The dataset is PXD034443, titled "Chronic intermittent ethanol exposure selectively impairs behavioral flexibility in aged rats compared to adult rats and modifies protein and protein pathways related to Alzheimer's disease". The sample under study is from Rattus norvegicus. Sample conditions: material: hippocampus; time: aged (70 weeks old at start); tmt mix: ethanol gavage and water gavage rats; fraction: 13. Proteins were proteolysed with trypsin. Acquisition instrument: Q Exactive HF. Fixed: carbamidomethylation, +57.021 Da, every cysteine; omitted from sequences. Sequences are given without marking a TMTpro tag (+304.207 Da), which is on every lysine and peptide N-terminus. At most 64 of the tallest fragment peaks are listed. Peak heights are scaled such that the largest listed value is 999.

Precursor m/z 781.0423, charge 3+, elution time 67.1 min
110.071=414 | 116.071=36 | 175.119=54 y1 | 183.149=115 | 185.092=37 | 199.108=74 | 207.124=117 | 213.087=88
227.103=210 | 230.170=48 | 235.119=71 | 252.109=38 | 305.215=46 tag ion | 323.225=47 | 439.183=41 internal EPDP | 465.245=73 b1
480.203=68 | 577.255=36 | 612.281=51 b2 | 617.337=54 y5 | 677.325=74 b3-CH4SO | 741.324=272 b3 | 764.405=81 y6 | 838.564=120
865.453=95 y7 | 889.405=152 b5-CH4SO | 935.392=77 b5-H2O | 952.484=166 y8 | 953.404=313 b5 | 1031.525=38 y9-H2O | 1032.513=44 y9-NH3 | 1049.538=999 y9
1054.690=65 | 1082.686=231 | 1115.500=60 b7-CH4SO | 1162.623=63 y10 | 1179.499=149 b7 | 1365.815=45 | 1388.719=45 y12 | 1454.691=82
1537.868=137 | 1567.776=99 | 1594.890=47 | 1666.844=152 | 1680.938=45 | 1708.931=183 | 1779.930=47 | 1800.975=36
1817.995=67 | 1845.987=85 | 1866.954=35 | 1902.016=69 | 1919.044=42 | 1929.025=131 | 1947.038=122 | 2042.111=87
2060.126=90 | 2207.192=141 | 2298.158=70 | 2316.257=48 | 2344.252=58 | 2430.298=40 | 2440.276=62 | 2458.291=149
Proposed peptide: CM[Oxidation]EPDPEIPSTFNSLQR (very strong, 99%)
PTMs: oxidation on M2
Elemental formula: C93[13C]7H158N24[15N]2O34S2
Monoisotopic mass: 2340.1051 Da
Intensity explained: 43%
Bond coverage: 11 of 16
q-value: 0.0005
Taxon: Rattus norvegicus
Order not fixed by the main ion series: P4-D5, P6-E7, N13-Q16